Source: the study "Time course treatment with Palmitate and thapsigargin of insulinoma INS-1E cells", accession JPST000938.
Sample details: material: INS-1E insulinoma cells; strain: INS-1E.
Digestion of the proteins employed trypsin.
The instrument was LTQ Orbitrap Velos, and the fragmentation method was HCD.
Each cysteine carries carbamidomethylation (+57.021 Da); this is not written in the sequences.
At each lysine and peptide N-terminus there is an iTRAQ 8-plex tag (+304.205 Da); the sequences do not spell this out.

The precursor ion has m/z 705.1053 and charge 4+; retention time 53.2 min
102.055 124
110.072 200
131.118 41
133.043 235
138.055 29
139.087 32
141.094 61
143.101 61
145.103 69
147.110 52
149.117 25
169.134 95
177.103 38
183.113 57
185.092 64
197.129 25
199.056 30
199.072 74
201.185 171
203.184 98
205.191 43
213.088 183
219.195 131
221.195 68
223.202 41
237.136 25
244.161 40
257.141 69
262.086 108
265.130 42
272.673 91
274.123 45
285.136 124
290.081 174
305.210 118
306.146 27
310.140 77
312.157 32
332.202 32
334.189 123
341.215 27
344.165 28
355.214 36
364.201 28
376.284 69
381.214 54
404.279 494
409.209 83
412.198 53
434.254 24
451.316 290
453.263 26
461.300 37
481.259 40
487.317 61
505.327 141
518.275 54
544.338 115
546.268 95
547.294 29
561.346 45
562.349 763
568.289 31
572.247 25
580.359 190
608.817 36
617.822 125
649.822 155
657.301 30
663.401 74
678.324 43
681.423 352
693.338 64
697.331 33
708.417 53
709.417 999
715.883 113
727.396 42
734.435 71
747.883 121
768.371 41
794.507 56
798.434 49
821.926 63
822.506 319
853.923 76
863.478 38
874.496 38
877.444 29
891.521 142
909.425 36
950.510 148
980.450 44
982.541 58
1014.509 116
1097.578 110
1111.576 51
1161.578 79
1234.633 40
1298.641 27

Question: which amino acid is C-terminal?
Lysine, written K.

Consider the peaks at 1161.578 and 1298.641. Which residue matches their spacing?
The gap is 137.063, which matches histidine (H), residue mass 137.059.

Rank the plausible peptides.
#1 VTGFLCEPDPVHFSEAM(+15.99)EK (high, 99%)

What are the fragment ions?
102.055 immonium E; 110.072 immonium H; 133.043 immonium C(cam); 169.134 int(PV-CO); 185.092 int(PD-CO); 197.129 int(PV); 213.088 int(PD); 237.136 int(VH); 257.141 int(HF-CO); 262.086 int(CE-CO); 274.123 int(LC); 285.136 int(HF); 290.081 int(CE); 305.210 tag ion; 306.146 int(TGF); 310.140 int(PDP); 312.157 int(DPV); 332.202 y3-CH4SO++; 334.189 int(PVH); 364.201 y3++; 376.284 a1; 404.279 b1; 409.209 int(PDPV); 451.316 y1; 481.259 int(PVHF); 487.317 b2-H2O; 505.327 b2; 544.338 b3-H2O; 546.268 int(PDPVH); 562.349 b3; 568.289 int(PVHFS); 580.359 y2; 617.822 y8-CH4SO++; 649.822 y8++; 663.401 y3-CH4SO; 681.423 a4; 693.338 int(PDPVHF); 697.331 int(PVHFSE); 709.417 b4; 715.883 y10-CH4SO++; 727.396 y3; 734.435 y4-CH4SO; 747.883 y10++; 794.507 a5; 798.434 y4; 821.926 y12-CH4SO++; 822.506 b5; 853.923 y12++; 863.478 y5-CH4SO; 950.510 y6-CH4SO; 982.541 b6; 1014.509 y6; 1097.578 y7-CH4SO; 1111.576 b7; 1161.578 y7; 1234.633 y8-CH4SO; 1298.641 y8

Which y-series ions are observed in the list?
y1, y2, y3, y4, y6, y7, y8, y10 and y12.